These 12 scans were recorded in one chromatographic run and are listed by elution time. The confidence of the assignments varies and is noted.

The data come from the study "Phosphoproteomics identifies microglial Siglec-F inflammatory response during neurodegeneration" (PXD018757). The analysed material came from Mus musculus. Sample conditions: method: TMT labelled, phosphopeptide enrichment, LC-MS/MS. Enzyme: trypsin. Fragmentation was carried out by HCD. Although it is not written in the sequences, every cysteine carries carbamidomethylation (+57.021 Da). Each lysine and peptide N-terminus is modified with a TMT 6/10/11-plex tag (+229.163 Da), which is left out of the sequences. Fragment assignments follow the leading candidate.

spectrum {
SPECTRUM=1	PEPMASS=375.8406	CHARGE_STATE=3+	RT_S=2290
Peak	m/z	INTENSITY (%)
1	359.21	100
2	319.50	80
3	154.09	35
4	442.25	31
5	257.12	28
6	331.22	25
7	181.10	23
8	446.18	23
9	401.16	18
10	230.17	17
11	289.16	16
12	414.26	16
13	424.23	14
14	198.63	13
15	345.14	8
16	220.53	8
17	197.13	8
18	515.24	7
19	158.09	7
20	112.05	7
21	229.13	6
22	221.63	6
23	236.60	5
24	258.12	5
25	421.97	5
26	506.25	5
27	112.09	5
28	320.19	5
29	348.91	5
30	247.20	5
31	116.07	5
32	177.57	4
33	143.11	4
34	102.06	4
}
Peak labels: no assignments
Best candidate: none found
Measured neutral mass: 1124.500 Da

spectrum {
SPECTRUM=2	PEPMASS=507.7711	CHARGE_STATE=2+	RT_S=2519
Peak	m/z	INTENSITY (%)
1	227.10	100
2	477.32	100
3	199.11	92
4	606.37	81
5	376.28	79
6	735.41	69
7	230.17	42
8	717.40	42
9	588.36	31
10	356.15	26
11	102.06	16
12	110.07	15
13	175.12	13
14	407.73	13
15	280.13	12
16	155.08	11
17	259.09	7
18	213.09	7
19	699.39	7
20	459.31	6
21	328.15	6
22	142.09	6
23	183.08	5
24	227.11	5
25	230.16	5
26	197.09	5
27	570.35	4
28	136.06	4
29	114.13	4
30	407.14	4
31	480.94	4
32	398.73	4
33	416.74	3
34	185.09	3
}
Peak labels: no assignments
Best candidate: none found
Measured neutral mass: 1013.528 Da

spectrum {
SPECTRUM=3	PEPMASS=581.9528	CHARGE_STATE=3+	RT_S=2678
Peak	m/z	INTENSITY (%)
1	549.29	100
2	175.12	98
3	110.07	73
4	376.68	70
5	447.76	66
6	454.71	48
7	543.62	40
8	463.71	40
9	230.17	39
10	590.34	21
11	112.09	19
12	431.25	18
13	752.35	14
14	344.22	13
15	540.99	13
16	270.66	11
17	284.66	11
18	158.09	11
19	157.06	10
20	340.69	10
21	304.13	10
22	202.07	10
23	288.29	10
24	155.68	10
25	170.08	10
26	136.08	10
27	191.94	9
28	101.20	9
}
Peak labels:
* 175.12 = y1
* 447.76 = y7++
* 344.22 = b1
* 431.25 = b2
* 284.66 = b3++
* 158.09 = y1-NH3
* 590.34 = y4-NH3
* 752.35 = b5-H3PO4
* 376.68 = b5-H3PO4++
* 463.71 = b7-H3PO4++
* 549.29 = parent-H3PO4+++
* 110.07 = imm H
* 112.09 = imm R-NH3
* 136.08 = imm Y
* 230.17 = cleaved tag
Best candidate: NSHS(ph)DSSIYIRR
Confidence: 85%
Monoisotopic mass: 1742.8304 Da
Matched intensity: 75%
Measured neutral mass: 1742.837 Da

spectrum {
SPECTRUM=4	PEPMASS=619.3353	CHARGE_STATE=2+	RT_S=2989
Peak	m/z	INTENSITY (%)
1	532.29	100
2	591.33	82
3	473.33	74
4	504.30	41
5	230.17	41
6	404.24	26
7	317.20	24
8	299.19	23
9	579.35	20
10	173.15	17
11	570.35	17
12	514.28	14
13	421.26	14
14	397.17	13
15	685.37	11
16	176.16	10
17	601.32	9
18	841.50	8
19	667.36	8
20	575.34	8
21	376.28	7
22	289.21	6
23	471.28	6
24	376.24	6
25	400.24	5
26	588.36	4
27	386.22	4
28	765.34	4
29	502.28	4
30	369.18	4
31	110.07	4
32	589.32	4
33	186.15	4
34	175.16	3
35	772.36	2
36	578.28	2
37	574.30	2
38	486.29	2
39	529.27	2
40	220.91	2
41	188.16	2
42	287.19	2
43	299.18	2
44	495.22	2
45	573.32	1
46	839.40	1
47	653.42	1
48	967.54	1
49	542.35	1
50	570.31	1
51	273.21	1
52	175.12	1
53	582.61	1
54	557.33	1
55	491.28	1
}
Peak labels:
* 376.28 = y1
* 473.33 = y2
* 588.36 = y3
* 841.50 = y6
* 397.17 = b1
* 765.34 = b5
* 667.36 = b5-H3PO4
* 369.18 = a1
* 570.35 = parent-H3PO4++
* 230.17 = cleaved tag
Best candidate: S(ph)PGVDPK
Confidence: 60%
Measured neutral mass: 1236.656 Da

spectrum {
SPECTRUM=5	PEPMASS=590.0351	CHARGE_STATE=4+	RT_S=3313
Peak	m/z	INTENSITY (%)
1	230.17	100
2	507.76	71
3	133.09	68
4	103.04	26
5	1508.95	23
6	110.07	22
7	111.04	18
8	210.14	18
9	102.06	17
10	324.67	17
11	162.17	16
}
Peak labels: no assignments
Best candidate: not identified
Measured neutral mass: 2356.111 Da

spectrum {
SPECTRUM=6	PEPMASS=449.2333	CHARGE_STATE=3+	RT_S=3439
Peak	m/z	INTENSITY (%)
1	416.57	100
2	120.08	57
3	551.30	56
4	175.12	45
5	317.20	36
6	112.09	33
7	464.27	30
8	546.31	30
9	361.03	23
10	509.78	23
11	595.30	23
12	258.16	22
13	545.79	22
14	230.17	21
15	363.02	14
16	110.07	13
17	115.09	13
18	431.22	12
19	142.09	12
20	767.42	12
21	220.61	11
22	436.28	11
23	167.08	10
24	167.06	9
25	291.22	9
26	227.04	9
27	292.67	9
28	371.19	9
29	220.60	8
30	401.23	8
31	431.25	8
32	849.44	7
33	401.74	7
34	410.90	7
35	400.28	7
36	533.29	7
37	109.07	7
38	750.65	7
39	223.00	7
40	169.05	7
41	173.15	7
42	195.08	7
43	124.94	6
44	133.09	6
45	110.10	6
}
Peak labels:
* 175.12 = y1
* 258.16 = y4++
* 317.20 = b1
* 464.27 = b2
* 551.30 = b3
* 401.23 = y3-NH3
* 292.67 = y5-H3PO4++
* 533.29 = b3-H2O
* 436.28 = a2
* 416.57 = parent-H3PO4+++
* 112.09 = imm R-NH3
* 120.08 = imm F
* 230.17 = cleaved tag
Best candidate: SFSIS(ph)PSRR
Confidence: 80%
Measured neutral mass: 1344.678 Da

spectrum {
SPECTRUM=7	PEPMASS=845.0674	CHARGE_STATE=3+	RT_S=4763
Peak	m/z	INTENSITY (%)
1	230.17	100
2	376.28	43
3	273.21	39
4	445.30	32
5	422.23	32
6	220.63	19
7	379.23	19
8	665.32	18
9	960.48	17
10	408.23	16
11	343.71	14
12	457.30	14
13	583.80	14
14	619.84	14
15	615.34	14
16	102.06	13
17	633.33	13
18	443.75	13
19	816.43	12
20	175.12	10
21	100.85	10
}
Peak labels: no assignments
Best candidate: unknown
Measured neutral mass: 2532.180 Da

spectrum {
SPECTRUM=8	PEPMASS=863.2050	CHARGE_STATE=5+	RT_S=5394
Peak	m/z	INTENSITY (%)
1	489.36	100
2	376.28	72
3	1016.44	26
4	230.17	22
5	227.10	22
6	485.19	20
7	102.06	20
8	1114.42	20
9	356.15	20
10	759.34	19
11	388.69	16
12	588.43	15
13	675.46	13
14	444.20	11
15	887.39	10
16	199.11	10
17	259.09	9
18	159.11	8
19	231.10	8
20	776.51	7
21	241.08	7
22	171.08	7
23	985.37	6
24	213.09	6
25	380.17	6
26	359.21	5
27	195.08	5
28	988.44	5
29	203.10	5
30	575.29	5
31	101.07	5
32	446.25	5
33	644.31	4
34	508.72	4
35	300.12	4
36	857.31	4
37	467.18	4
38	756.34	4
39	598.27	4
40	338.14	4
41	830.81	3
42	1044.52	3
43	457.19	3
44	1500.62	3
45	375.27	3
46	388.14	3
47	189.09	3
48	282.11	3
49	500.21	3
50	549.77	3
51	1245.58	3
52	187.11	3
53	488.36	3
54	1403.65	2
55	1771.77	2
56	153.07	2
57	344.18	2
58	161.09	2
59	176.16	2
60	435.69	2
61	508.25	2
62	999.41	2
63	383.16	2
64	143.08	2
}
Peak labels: no assignments
Best candidate: no reliable match
Measured neutral mass: 4310.989 Da

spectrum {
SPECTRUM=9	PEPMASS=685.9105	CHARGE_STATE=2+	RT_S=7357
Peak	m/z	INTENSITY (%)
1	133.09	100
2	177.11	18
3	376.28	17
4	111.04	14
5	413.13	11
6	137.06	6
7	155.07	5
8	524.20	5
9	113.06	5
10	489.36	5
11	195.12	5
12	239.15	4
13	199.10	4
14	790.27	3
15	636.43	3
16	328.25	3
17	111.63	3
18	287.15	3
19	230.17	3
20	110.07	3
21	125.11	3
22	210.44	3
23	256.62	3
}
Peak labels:
* 376.28 = y1
* 489.36 = y2
* 636.43 = y3
* 230.17 = cleaved tag
Best candidate: DNYLFLK
Confidence: 45%
Measured neutral mass: 1369.806 Da

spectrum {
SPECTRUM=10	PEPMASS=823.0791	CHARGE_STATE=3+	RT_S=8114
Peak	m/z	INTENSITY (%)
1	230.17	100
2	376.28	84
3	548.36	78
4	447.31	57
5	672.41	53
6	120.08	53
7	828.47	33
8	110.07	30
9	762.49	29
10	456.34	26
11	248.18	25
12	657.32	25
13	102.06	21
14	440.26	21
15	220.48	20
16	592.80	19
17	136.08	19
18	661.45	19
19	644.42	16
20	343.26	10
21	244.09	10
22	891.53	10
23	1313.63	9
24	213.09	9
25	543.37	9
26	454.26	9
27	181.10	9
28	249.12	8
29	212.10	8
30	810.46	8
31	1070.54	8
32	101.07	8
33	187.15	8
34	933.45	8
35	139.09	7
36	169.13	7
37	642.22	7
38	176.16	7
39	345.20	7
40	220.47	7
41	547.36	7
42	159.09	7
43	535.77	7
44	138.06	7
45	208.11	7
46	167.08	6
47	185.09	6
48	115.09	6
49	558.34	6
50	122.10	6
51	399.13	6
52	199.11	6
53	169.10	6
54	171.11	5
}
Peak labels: no assignments
Best candidate: unassigned
Measured neutral mass: 2466.215 Da

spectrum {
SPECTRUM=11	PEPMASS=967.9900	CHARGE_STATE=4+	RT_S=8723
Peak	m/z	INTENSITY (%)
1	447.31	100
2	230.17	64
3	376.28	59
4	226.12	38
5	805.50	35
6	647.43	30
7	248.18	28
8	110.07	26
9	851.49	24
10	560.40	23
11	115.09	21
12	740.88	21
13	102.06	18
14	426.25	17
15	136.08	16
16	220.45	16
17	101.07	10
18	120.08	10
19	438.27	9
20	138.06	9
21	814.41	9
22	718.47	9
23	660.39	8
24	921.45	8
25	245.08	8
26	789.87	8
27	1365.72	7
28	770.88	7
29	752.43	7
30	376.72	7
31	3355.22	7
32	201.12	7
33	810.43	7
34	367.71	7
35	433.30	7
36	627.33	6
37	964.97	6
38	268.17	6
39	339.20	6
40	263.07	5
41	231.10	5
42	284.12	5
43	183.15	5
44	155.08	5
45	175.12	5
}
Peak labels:
* 376.28 = y1
* 447.31 = y2
* 647.43 = y4
* 718.47 = y5
* 805.50 = y6
* 740.88 = b10++
* 770.88 = y13-H3PO4++
* 101.07 = imm Q
* 102.06 = imm E
* 110.07 = imm H
* 120.08 = imm F
* 230.17 = cleaved tag
Best candidate: S(ph)SFVTRHSRIPVLAQEIDS(ph)TFESSSAISAK
Confidence: 10%
Other candidates: S(ph)SFVTRHSRIPVLAQEIDSTFESS(ph)SAISAK, probability 5%; SS(ph)FVTRHSRIPVLAQEIDS(ph)TFESSSAISAK, probability 5%; S(ph)SFVTRHSRIPVLAQEIDSTFES(ph)SSAISAK, probability 5%
The site of the modification is ambiguous.
Measured neutral mass: 3867.931 Da

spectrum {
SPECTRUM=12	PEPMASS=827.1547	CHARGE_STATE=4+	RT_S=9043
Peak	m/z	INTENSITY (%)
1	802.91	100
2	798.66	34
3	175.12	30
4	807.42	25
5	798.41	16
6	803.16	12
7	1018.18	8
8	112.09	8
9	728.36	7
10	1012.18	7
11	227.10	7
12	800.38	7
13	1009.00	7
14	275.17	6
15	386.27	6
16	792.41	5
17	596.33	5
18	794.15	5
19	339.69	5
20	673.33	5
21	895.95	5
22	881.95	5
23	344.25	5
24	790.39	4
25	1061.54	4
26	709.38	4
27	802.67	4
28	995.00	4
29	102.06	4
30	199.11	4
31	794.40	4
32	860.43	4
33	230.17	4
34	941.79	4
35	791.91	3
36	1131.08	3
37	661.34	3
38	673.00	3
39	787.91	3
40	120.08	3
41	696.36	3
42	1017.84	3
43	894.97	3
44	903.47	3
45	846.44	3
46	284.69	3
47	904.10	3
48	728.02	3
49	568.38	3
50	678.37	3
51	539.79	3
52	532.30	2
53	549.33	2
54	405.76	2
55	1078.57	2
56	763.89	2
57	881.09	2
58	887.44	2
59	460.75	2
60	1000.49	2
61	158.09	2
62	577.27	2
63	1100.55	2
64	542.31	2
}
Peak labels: no assignments
Best candidate: unidentified
Measured neutral mass: 3304.590 Da